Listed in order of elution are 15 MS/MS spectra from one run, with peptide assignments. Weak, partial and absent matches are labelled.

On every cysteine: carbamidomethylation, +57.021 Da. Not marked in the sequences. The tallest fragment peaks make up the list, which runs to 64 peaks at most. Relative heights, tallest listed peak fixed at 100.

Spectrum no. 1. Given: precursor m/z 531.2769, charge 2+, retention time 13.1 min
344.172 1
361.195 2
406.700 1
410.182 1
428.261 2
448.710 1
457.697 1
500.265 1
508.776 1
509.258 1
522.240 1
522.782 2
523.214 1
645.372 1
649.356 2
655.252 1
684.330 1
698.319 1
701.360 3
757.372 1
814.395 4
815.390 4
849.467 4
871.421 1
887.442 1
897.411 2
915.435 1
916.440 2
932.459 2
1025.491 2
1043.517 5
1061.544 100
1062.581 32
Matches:
#1 FGRPNNAGTK (more likely than not, 80%)
#2 other (less likely, 20%)
Ions assigned:
- y7, 701.360
- b3, 361.195
- b7, 757.372
- b8, 814.395
- b9, 915.435
- y7-NH3, 684.330
- b3-NH3, 344.172
- a9, 887.442
- precursor, 1061.544

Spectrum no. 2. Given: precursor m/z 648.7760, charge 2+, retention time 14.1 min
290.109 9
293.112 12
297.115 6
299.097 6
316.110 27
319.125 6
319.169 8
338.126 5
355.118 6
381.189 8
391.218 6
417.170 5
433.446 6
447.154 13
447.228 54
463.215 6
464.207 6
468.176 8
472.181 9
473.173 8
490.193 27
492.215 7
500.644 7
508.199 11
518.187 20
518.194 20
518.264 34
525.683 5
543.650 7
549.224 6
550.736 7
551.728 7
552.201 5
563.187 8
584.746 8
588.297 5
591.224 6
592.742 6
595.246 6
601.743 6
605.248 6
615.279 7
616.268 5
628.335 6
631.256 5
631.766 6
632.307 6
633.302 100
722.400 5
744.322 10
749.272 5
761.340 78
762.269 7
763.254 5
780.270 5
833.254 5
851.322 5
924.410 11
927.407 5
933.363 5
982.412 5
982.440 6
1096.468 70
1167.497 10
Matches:
#1 EADGYQN[Deamidated]AGASGR (about even, 60%)
#2 EADGYQ[Deamidated]NAGASGR (about even, 40%)
Too few site-determining ions to place the modification firmly.
Ions assigned, taking the likeliest candidate:
- y3, 319.169
- y5, 447.228
- y6, 518.264
- y7, 633.302
- y8, 761.340
- y9, 924.410
- y11, 1096.468
- y12, 1167.497
- b3, 316.110
- y7-H2O, 615.279
- y7-NH3, 616.268
- y8-NH3, 744.322
- b4-H2O, 355.118
- b5-H2O, 518.187
- b7-NH3, 762.269

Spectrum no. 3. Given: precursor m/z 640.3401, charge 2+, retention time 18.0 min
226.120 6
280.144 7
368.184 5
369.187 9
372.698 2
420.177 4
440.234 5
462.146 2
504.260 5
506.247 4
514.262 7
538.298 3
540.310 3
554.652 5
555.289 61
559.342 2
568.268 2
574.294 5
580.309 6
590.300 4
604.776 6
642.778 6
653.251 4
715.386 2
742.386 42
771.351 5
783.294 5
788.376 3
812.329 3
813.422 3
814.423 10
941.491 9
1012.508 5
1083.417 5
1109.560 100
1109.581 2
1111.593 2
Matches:
#1 AVPAGAAPAAQAQ[Deamidated]R (about even, 45%)
#2 AVPAGAAPAAQ[Deamidated]AQR (about even, 45%)
Too few site-determining ions to place the modification firmly.
Ions assigned, taking the likeliest candidate:
- y5, 574.294
- y7, 742.386
- y8, 813.422
- y10, 941.491
- y11, 1012.508
- y12, 1109.560
- y12++, 555.289
- b7, 538.298
- PAG internal, 226.120
- PAAQAQ[Deamidated] internal, 568.268

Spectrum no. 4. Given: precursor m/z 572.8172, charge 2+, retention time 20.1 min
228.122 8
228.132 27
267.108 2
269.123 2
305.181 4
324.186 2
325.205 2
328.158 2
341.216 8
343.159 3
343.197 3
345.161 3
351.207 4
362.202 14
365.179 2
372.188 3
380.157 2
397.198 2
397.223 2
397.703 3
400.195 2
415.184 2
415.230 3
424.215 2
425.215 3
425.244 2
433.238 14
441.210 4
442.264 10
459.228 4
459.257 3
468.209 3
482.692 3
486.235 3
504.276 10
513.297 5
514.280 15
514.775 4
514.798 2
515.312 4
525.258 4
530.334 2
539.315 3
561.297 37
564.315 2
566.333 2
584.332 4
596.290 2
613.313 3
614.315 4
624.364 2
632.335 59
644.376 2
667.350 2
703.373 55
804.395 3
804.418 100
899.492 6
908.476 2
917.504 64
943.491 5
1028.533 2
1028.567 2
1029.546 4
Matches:
#1 VQITAAGAAGSAK (almost certain, 99%)
Modified residues: none
Monoisotopic mass: 1143.6248 Da
Backbone bonds with an ion: 9 of 12
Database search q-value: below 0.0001
Order not shown by the fragments: V1-Q2, S11-K13
Ions assigned:
- y3, 305.181
- y4, 362.202
- y5, 433.238
- y6, 504.276
- y7, 561.297
- y8, 632.335
- y9, 703.373
- y10, 804.418
- y11, 917.504
- y11++, 459.257
- b2, 228.132
- b3, 341.216
- b4, 442.264
- b5, 513.297
- b6, 584.332
- y5-H2O, 415.230
- y8-H2O, 614.315
- y11-H2O, 899.492
- y12-NH3, 1028.533
- y12-H2O++, 514.280
- y12-NH3++, 514.775
- b3-NH3, 324.186
- b4-NH3, 425.244
- b6-H2O, 566.333
- QIT internal, 343.197

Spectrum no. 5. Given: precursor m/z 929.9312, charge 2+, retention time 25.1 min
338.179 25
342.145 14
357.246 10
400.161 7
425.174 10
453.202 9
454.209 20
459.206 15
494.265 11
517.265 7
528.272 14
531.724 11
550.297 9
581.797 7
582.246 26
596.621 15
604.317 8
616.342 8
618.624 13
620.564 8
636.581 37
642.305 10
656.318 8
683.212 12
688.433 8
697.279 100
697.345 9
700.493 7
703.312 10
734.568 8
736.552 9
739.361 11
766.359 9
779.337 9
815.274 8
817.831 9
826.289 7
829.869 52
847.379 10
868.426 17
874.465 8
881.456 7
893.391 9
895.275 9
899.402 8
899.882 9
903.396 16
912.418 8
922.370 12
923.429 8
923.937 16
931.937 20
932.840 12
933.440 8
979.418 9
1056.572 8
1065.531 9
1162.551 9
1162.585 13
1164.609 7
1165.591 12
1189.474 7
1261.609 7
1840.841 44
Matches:
#1 SLHDQ[Deamidated]DPNATYVDLNR (almost certain, 98%)
Modified residues: deamidation on Q5
Monoisotopic mass: 1857.8493 Da
Backbone bonds with an ion: 9 of 15
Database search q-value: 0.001
Order not shown by the fragments: S1-L2, N8-A9, T10-Y11, D13-R16
Ions assigned:
- y4, 517.265
- y5, 616.342
- y9, 1065.531
- y10, 1162.585
- y10++, 581.797
- y14++, 829.869
- b3, 338.179
- b4, 453.202
- b5, 582.246
- b6, 697.279
- b9, 979.418
- b10-H2O++, 531.724

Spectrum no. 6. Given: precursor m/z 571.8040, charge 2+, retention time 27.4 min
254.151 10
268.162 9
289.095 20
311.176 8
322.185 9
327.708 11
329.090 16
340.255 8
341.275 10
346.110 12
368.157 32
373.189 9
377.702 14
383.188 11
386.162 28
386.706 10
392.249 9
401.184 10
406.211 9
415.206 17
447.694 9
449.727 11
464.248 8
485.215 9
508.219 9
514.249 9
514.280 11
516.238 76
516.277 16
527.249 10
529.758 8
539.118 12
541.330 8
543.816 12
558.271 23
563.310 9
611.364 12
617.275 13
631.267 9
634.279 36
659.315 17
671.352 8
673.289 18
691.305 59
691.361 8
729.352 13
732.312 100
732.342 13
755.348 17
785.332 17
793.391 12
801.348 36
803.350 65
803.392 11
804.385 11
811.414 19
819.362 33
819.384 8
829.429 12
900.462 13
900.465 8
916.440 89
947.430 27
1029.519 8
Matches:
#1 LILATDPDRE (almost certain, 99%)
Modified residues: none
Monoisotopic mass: 1141.5979 Da
Backbone bonds with an ion: 6 of 9
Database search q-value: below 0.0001
Order not shown by the fragments: P7-E10
Ions assigned:
- y4, 516.238
- y5, 631.267
- y6, 732.312
- y7, 803.350
- y8, 916.440
- y9, 1029.519
- b3, 340.255
- y7-H2O, 785.332

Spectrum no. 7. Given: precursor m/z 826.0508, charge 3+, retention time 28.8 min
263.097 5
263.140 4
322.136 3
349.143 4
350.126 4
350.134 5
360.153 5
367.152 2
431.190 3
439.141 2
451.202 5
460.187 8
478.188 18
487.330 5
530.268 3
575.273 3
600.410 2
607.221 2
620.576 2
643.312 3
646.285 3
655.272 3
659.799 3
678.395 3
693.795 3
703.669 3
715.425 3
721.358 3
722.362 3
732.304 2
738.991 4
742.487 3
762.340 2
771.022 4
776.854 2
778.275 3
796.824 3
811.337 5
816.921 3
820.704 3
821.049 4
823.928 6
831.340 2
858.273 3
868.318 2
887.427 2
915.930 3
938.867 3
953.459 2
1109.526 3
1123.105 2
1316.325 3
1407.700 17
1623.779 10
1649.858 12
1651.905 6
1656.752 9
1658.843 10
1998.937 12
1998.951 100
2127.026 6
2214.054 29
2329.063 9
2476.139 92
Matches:
#1 FDSQPAGDFAHDDSDEAALALRK (highly likely, 90%)
Modified residues: none
Monoisotopic mass: 2475.1302 Da
Backbone bonds with an ion: 10 of 22
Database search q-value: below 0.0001
Order not shown by the fragments: P5-A6, F9-E16, A20-K23
Ions assigned:
- y4, 487.330
- y5, 600.410
- y7, 742.487
- y15, 1658.843
- y16++, 887.427
- y17++, 915.930
- y19, 1998.951
- y20, 2127.026
- y21, 2214.054
- y22, 2329.063
- b3, 350.134
- b4, 478.188
- b6, 646.285
- b18++, 938.867
- y12-H2O++, 643.312
- b4-H2O, 460.187
- a3, 322.136
- precursor, 2476.139

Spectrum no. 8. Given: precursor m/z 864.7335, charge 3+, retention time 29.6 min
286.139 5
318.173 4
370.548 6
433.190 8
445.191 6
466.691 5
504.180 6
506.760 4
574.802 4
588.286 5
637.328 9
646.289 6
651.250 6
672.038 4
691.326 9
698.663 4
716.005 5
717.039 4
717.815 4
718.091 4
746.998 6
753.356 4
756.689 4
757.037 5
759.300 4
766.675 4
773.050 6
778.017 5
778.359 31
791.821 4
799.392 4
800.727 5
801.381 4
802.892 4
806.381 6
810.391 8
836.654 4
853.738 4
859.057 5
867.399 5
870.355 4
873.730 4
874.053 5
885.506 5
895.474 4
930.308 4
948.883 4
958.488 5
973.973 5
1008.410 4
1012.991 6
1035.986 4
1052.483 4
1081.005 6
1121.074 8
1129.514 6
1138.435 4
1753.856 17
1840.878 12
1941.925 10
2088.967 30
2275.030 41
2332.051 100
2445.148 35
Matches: no reliable match

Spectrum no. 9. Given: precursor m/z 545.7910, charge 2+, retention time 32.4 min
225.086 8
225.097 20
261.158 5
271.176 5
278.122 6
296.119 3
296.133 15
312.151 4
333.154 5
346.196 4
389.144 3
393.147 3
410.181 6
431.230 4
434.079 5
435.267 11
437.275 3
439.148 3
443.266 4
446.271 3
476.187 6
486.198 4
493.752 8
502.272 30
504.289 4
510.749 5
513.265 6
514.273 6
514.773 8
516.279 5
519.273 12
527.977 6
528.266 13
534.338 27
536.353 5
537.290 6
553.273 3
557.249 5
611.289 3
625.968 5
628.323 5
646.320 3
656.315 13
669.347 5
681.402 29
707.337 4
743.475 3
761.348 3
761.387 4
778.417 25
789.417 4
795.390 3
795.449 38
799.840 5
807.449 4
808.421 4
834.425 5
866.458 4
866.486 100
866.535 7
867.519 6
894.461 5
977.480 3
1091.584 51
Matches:
#1 SHANFVFLR (almost certain, 99%)
Modified residues: none
Monoisotopic mass: 1089.5720 Da
Backbone bonds with an ion: 6 of 8
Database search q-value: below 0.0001
Order not shown by the fragments: F7-R9
Ions assigned:
- y3, 435.267
- y4, 534.338
- y5, 681.402
- y6, 795.449
- y7, 866.486
- y8++, 502.272
- b2, 225.097
- b3, 296.133
- b4, 410.181
- b5, 557.249
- b6, 656.315
- y2-NH3, 271.176
- y6-NH3, 778.417
- b3-H2O, 278.122
- b4-NH3, 393.147
- precursor-NH3++, 537.290
- FL internal, 261.158
- ANF internal, 333.154

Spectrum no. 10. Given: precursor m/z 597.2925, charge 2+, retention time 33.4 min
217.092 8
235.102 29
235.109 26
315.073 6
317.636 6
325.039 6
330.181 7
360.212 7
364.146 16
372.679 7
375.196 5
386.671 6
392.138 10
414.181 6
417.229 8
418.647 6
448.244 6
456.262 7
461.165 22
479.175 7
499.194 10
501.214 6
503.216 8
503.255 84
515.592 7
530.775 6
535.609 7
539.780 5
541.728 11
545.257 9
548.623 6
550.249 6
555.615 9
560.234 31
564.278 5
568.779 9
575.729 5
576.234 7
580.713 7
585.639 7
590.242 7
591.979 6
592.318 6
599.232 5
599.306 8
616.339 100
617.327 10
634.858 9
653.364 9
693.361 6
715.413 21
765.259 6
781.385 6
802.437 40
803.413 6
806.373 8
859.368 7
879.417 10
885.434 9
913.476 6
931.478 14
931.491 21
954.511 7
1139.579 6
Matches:
#1 DFQ[Deamidated]SVIGAEAR (almost certain, 99%)
Modified residues: deamidation on Q3
Monoisotopic mass: 1192.5724 Da
Backbone bonds with an ion: 7 of 10
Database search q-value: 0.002
Order not shown by the fragments: G7-A8, E9-R11
Ions assigned:
- y3, 375.196
- y5, 503.255
- y6, 616.339
- y7, 715.413
- y8, 802.437
- y9, 931.491
- y10++, 539.780
- b3, 392.138
- b4, 479.175
- y6-NH3, 599.306
- y9-H2O, 913.476
- y10-H2O++, 530.775
- b4-H2O, 461.165
- b5-H2O, 560.234
- a2, 235.109
- a3, 364.146

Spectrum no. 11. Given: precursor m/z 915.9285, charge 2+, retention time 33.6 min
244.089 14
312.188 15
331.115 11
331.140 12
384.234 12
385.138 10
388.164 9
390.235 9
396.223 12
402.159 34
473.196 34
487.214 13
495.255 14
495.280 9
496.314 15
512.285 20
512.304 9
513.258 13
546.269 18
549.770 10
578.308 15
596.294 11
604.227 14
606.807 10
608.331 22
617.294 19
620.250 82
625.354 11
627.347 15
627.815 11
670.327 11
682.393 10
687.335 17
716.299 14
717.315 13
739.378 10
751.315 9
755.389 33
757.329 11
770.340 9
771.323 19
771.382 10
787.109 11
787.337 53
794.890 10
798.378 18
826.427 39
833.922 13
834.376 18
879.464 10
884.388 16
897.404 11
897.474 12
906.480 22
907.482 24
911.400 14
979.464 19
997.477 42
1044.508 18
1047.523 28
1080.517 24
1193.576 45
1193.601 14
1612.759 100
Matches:
#1 CLGGPSGSAPITISDQAAE (highly likely, 90%)
Modified residues: only the fixed ones
Monoisotopic mass: 1829.8465 Da
Backbone bonds with an ion: 8 of 18
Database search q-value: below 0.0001
Order not shown by the fragments: C1-G3, P5-S8, T12-I13, S14-A17, A18-E19
Ions assigned:
- y6, 620.250
- y8, 834.376
- y10, 1044.508
- b3, 331.140
- b4, 388.164
- b8, 716.299
- b9, 787.337
- b10, 884.388
- b11, 997.477
- b17, 1612.759
- b11-H2O, 979.464
- b12-H2O, 1080.517
- b13-H2O, 1193.601
- PIT internal, 312.188
- SDQA internal, 402.159
- PITIS internal, 512.304

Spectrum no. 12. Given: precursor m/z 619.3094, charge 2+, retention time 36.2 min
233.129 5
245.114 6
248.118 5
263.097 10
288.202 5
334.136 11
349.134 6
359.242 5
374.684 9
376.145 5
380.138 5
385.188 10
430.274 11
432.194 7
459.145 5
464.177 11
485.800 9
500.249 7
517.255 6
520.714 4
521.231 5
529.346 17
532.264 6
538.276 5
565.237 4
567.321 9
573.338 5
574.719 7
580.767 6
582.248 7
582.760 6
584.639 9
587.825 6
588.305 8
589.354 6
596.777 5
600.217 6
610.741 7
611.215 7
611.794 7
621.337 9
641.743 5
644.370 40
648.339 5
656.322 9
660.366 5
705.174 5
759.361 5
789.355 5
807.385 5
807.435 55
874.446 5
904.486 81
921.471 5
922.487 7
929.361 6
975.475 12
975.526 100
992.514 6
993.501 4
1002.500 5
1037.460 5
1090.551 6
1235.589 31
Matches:
#1 FDAPYDVAAIR (almost certain, 99%)
Modified residues: none
Monoisotopic mass: 1236.6139 Da
Backbone bonds with an ion: 9 of 10
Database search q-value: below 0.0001
Order not shown by the fragments: I10-R11
Ions assigned:
- y2, 288.202
- y3, 359.242
- y4, 430.274
- y5, 529.346
- y6, 644.370
- y7, 807.435
- y8, 904.486
- y9, 975.526
- y10, 1090.551
- b3, 334.136

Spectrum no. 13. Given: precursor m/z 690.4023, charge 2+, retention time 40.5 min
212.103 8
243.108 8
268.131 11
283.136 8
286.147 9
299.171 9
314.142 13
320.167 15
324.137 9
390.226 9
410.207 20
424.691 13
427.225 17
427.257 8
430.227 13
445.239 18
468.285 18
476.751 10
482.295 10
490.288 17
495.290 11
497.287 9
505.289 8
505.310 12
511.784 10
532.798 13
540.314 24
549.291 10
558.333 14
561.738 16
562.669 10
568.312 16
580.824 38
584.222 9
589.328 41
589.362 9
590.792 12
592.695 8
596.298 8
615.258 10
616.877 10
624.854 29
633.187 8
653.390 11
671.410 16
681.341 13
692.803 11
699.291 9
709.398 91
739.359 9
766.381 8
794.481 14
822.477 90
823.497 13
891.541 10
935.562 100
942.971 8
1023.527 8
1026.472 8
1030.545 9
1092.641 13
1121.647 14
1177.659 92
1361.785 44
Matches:
#1 AAERPAIIIGQGAL (highly likely, 85%)
#2 other (less likely, 15%)
Modified residues: none
Monoisotopic mass: 1378.7932 Da
Backbone bonds with an ion: 5 of 13
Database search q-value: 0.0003
Order not shown by the fragments: A1-I7, G10-G12
Ions assigned:
- y5, 445.239
- y6, 558.333
- y7, 671.410
- b7, 709.398
- b8, 822.477
- b9, 935.562
- b9++, 468.285
- b12, 1177.659
- b12++, 589.328
- b13++, 624.854
- b4-H2O, 410.207
- b12-NH3++, 580.824
- a8, 794.481
- GQG internal, 243.108
- IGQ internal, 299.171
- GQGA internal, 314.142

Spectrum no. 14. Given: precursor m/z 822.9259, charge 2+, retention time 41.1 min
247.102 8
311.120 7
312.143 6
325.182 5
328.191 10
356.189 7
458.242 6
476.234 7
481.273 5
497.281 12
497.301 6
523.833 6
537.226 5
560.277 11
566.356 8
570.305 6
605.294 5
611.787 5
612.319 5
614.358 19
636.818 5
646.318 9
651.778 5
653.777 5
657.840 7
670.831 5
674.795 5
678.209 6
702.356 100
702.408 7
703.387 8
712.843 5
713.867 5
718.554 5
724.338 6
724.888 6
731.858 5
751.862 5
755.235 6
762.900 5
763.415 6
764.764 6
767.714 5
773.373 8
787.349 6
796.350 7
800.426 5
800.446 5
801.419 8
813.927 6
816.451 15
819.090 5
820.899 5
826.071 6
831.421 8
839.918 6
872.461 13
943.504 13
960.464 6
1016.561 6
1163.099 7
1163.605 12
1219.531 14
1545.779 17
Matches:
#1 AAAAAFQAAGLPPEFGR (more likely than not, 80%)
#2 other (less likely, 20%)
Ions assigned:
- y5, 605.294
- y8, 872.461
- b5, 356.189
- b8, 702.356
- b11, 943.504
- y12-NH3++, 636.818
- precursor-H2O++, 813.927

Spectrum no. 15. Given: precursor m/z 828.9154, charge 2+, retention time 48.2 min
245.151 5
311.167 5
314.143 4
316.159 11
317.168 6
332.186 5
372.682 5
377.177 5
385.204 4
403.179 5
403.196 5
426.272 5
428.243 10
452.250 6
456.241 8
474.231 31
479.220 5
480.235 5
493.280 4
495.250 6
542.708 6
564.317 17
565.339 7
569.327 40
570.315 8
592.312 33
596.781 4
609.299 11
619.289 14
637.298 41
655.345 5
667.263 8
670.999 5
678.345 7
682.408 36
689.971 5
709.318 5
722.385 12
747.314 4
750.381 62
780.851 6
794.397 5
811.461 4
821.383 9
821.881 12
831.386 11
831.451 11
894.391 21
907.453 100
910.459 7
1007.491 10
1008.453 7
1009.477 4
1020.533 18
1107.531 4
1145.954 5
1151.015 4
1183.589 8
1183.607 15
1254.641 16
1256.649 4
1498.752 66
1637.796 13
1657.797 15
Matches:
#1 ASPFAYLPSDLYGQK (almost certain, 99%)
Modified residues: none
Monoisotopic mass: 1655.8195 Da
Backbone bonds with an ion: 7 of 14
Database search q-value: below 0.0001
Order not shown by the fragments: A1-S2, P3-F4, P8-L11, G13-K15
Ions assigned:
- y3, 332.186
- y4, 495.250
- y8, 907.453
- y9, 1020.533
- y10, 1183.607
- y10++, 592.312
- y11, 1254.641
- y13, 1498.752
- b4, 403.196
- b5, 474.231
- b6, 637.298
- b7, 750.381
- b6-H2O, 619.289
- a6, 609.299
- a7, 722.385

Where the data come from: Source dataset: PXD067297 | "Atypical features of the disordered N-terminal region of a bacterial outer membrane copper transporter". Derived from Caulobacter vibrioides NA1000. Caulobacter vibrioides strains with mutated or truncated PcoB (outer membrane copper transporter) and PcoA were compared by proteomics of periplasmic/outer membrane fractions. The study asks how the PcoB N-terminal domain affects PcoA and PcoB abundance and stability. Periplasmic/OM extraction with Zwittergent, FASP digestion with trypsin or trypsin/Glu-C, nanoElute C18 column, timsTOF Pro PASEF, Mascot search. Experimental condition: strain: NA1000; medium: PYE. Protein cleavage by trypsin. Mass spectrometer used: timsTOF Pro.